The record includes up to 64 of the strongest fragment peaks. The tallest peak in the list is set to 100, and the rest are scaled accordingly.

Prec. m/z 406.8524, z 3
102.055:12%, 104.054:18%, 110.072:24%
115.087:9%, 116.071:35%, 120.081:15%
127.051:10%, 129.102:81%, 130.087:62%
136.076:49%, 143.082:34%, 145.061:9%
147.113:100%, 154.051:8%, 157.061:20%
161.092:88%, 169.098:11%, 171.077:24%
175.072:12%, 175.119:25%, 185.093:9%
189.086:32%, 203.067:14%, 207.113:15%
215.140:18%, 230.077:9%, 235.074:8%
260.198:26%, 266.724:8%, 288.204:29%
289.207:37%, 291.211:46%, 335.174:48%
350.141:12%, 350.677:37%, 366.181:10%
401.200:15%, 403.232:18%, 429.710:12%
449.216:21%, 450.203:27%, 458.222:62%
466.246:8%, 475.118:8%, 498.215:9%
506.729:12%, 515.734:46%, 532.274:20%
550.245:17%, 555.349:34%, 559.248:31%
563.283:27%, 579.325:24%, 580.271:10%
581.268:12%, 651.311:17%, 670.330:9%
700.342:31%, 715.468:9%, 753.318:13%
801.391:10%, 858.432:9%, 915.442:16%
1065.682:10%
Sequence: TSDGGTHLDGMK
Match confidence: high, 99%
Modifications: none
Molecular formula: C48H79N15O20S
Calculated mass: 1217.5347 Da
Precursor error: +0.6 ppm
Bond coverage: 10 of 11
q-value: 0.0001
Precursor neutral mass: 1217.535 Da
Assignments: 104.054 is immonium M, 110.072 is immonium H, 129.102 is y1-18, 130.087 is y1-17, 147.113 is y1, 161.092 is a2, 171.077 is b2-18, 175.072 is int(SD-28), 189.086 is b2, 203.067 is int(SD), 230.077 is int(DGG), 335.174 is y3, 350.677 is y6^2, 401.200 is y7^2, 429.710 is y8^2, 449.216 is y9-18^2, 450.203 is y4, 458.222 is y9^2, 506.729 is y10-18^2, 515.734 is y10^2, 550.245 is y11-18^2, 559.248 is y11^2, 563.283 is y5, 700.342 is y6, 801.391 is y7, 915.442 is y9

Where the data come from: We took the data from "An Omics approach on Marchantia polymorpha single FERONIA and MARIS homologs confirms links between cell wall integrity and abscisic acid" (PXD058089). The material is from Marchantia polymorpha. Sample conditions: run type: fraction series; material: thallus with rhizoids; pooled conditions: Tak-1, Tak-2, Mpfer-1, Mpmri-1; extract: strong cation exchange fractionation; fraction: SCX fraction 6. Proteins were subjected to digestion with trypsin. The mass spectrometer used was Q Exactive Plus, with HCD as the fragmentation method.